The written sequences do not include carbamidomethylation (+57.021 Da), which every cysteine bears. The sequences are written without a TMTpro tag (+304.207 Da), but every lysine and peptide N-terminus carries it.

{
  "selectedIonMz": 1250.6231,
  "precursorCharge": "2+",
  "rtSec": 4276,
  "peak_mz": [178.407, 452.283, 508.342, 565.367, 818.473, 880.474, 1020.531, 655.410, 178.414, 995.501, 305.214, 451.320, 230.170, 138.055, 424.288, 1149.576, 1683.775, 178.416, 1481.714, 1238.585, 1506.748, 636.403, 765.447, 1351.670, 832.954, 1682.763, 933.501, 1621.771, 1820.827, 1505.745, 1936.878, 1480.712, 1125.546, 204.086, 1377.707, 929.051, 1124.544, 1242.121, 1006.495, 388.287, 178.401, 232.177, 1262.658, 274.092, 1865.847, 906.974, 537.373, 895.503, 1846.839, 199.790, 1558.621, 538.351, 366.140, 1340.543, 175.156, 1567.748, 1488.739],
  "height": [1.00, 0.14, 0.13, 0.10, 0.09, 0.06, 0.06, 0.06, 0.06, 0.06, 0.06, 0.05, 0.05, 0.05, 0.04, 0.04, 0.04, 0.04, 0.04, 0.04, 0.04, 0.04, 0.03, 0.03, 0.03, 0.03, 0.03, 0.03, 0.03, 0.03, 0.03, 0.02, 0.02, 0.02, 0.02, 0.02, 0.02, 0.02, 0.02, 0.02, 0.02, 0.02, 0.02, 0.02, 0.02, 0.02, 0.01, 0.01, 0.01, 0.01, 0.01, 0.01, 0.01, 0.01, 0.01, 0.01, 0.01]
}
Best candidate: FIAEDDENLESDYFGK (99%)
PTMs: only the fixed ones
Molecular formula: C100[13C]14H168N20[15N]4O38
Monoisotopic mass: 2499.2302 Da
Mass error: +0.6 ppm
Explained intensity: 46%
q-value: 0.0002
Precursor neutral mass: 2499.232 Da
Peptide ends: one end was not made by the enzyme
Interpreted peaks: 451.320 [y1], 508.342 [y2], 655.410 [y3], 818.473 [y4], 933.501 [y5], 1020.531 [y6], 1149.576 [y7], 1262.658 [y8], 1505.745 [y10], 452.283 [b1], 565.367 [b2], 636.403 [b3], 765.447 [b4], 880.474 [b5], 995.501 [b6], 1124.544 [b7], 1238.585 [b8], 1351.670 [b9], 1480.712 [b10], 1567.748 [b11], 1682.763 [b12], 1846.839 [y13-H2O], 424.288 [a1], 537.373 [a2], 305.214 [cleaved tag], 1125.546 [b7 M+1], 1481.714 [b10 M+1], 1506.748 [y10 M+1], 1683.775 [b12 M+1]

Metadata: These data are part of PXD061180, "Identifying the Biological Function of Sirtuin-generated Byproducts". The biological source of the sample is Homo sapiens. The sample: strain: HCT116; material: cell lysate; extract: soluble fraction after 48-58 °C heat gradient; multiplexed treatments: water control, O-acetyl-ADP-ribose, ADP-ribose, nicotinamide, NAD, AMP (1 mM each). The protein sample was treated with trypsin for digestion. Spectra from Orbitrap Fusion Lumos, fragmentation method HCD.